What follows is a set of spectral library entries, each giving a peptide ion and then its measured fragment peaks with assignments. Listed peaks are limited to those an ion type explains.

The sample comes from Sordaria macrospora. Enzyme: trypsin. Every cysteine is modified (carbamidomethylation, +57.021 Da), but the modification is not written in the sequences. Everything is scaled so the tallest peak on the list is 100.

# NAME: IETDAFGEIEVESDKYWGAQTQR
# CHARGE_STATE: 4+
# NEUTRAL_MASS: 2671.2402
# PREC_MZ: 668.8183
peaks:
201.123 14 int EV-CO
215.139 23 a2
217.082 8 int TD
219.113 3 int AF
229.118 14 int EV
243.134 38 b2
288.119 12 int TDA
300.153 5 int GEI
303.177 4 y2
313.151 5 int SDK-H2O
331.162 4 int SDK
334.139 10 int DAF
404.224 17 y3
407.190 4 int DKY
417.162 8 int ETDA
429.199 8 int GEIE
459.208 4 b4
494.224 6 int SDKY
530.244 13 b5
532.285 25 y4
603.326 13 y5
660.342 98 y6
677.311 10 b6
716.312 8 b7-H2O
734.334 14 b7
835.382 4 a8
839.898 3 y14-H2O++
840.399 13 y14-NH3++
845.369 13 b8-H2O
846.421 100 y7
848.901 18 y14++
863.378 42 b8
976.444 5 b9
992.449 4 y8-NH3
1009.488 85 y8
1105.497 7 b10
1137.574 26 y9
1252.614 5 y10
1339.636 36 y11
1450.657 28 y12-H2O
1468.673 41 y12
1567.752 58 y13
1809.869 11 y15
$$$$
Confidence in the match: 0.99

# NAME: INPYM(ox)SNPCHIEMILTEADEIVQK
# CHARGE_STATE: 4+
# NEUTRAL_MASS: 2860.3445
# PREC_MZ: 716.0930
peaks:
200.139 14 a2
203.103 22 int TE-CO
211.107 29 b2-NH3
213.087 11 int TE-H2O
215.139 13 int LT
228.134 81 b2
231.098 30 int TE
233.128 18 int PY-CO
245.076 23 int DE
257.161 23 y2-H2O
258.144 39 y2-NH3
261.123 12 int PY
275.171 39 y2
316.114 19 int EAD
358.161 24 int DEI
374.240 59 y3
408.158 24 int PYM(ox)
417.159 10 int TEAD
429.198 14 int ADEI
457.227 10 y8-H2O++
487.325 36 y4
609.233 27 int PYM(ox)SN
616.368 45 y5
637.275 17 int PCHIE
731.398 100 y6
768.316 23 int PCHIEM
802.445 92 y7
836.361 13 b7
913.459 18 y8-H2O
931.469 82 y8
1032.522 95 y9
1145.586 9 y10
1472.613 48 b12
1586.644 18 b13-NH3
1716.743 16 b14
1717.746 22 b14 iso1
2617.177 10 y22-NH3
$$$$
Confidence in the match: 0.98